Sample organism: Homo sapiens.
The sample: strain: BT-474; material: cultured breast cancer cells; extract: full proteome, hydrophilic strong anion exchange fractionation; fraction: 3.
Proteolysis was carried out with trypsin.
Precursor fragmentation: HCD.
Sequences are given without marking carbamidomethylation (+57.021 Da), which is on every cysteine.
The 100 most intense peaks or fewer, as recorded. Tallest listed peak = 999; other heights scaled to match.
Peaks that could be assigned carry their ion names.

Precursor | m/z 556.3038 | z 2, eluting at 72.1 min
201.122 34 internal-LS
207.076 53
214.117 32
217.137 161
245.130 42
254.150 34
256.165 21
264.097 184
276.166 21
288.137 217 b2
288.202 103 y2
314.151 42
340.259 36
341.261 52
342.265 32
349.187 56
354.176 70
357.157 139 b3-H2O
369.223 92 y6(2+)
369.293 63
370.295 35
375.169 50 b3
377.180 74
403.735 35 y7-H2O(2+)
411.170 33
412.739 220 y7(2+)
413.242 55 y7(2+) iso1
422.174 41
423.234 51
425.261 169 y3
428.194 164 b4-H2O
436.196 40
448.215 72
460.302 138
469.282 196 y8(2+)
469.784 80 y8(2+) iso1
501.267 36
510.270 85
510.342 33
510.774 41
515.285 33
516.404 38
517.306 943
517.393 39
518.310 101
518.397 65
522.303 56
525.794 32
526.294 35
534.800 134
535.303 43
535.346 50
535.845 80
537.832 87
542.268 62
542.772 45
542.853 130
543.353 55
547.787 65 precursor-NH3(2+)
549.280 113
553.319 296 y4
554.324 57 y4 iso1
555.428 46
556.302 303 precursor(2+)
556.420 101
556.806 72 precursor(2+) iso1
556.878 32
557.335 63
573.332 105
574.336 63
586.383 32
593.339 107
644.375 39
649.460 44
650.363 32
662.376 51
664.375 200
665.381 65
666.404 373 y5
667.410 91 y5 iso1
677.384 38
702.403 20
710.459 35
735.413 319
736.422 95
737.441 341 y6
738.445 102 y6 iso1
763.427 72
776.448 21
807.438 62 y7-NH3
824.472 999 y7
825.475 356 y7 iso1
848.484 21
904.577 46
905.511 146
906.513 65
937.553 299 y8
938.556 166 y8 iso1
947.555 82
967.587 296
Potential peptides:
#1 [Carbamyl]-MLSALQHLR (0.99)
PTMs: carbamylation on the N-terminus
Formula: C47H82N16O13S
Calculated mass: 1110.5968 Da
Precursor mass error: -3.4 ppm
Organism: Homo sapiens
Order taken from the database: L8-R9